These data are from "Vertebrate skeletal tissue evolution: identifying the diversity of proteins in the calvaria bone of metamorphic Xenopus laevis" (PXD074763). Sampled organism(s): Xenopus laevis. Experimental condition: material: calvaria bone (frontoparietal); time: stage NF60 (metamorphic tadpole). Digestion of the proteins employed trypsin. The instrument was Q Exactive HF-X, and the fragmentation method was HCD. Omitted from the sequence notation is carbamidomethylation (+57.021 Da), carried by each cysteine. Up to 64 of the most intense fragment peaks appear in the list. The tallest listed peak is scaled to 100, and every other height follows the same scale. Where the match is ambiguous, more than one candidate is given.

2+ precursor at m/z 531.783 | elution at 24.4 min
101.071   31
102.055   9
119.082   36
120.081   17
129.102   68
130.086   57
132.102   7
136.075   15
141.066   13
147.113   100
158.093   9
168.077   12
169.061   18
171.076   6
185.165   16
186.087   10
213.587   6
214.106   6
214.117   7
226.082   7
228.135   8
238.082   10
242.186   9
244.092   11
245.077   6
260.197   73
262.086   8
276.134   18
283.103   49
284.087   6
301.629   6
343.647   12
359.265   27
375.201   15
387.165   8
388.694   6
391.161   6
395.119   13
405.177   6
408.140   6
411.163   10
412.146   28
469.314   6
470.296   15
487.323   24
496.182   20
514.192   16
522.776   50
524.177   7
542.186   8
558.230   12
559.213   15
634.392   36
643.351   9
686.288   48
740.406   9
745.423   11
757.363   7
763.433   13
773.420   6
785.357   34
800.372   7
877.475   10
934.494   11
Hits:
1) QGNEFQVIK: confident
Molecular formula: C47H75N13O15
Calculated mass: 1061.5506 Da
Intensity explained: 77%
Cleavages seen: 8 of 8
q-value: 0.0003
Protein match: Olfactomedin-like protein 3 isoform X1 (olfml3.S, A0A1L8H6G3)
Protein positions: 248-256
Neutral mass: 1061.551 Da
What each peak is:
147.113  y1
260.197  y2
359.265  y3
487.323  y4
634.392  y5
763.433  y6
877.475  y7
934.494  y8
186.087  b2
129.102  y1-H2O
130.086  y1-NH3
242.186  y2-H2O
469.314  y4-H2O
470.296  y4-NH3
745.423  y6-H2O
168.077  b2-H2O
169.061  b2-NH3
283.103  b3-NH3
411.163  b4-H2O
412.146  b4-NH3
558.230  b5-H2O
559.213  b5-NH3
686.288  b6-H2O
785.357  b7-H2O
101.071  a1
158.093  a2
522.776  precursor-H2O²⁺
226.082  internal NE-H2O
228.135  internal QV
244.092  internal NE
276.134  internal FQ
375.201  internal FQV
387.165  internal EFQ-H2O
391.161  internal NEF
405.177  internal EFQ
102.055  imm(E)
120.081  imm(F)